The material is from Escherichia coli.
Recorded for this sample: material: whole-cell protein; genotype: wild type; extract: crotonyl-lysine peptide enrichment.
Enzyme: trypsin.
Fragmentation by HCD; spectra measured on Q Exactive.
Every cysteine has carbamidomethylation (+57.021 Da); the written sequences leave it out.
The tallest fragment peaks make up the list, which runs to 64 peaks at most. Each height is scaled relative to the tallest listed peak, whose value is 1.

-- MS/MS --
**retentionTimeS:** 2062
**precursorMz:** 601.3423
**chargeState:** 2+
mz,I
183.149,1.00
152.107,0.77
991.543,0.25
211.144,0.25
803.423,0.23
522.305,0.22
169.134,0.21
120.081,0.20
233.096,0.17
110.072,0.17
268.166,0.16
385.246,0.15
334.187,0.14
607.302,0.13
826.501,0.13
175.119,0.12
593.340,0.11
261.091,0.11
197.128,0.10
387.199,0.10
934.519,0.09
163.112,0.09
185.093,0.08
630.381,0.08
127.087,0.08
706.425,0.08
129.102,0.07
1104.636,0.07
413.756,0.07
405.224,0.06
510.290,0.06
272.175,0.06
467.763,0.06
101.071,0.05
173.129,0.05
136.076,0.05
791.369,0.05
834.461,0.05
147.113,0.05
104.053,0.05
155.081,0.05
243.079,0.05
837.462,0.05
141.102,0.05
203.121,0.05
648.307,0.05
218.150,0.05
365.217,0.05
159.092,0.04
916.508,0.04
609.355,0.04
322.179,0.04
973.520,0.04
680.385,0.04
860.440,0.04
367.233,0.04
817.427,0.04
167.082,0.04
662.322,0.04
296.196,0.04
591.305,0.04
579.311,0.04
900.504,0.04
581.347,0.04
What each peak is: y3 385.246 | y4 522.305 | y5 593.340 | y6 706.425 | y7 837.462 | y8 934.519 | y8 2+ 467.763 | y9 991.543 | y10 1104.636 | b2 211.144 | b3 268.166 | b4 365.217 | b7 680.385 | b8 817.427 | y3-H2O 367.233 | a2 183.149 | internal-GP-CO 127.087 | internal-GP 155.081 | internal-HK(+68.03) 334.187 | internal-AHK(+68.03) 405.224 | imm M 104.053 | imm H 110.072
Top candidate: PLGPMLAHK(+68.03)GL
Confidence: highly likely, 90%
Also possible: -
Modified residues: crotonylation on K9 | Formula: C56H92N14O13S | Theoretical neutral mass: 1200.6689 Da | Mass error: +1.0 ppm | Matched intensity: 45% | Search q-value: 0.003 | Protein match: Purine nucleoside phosphoramidase (hinT, P0ACE8) | Position in protein: 109-119 | Measured neutral mass: 1200.670 Da | Residues the ladder does not order: K9-L11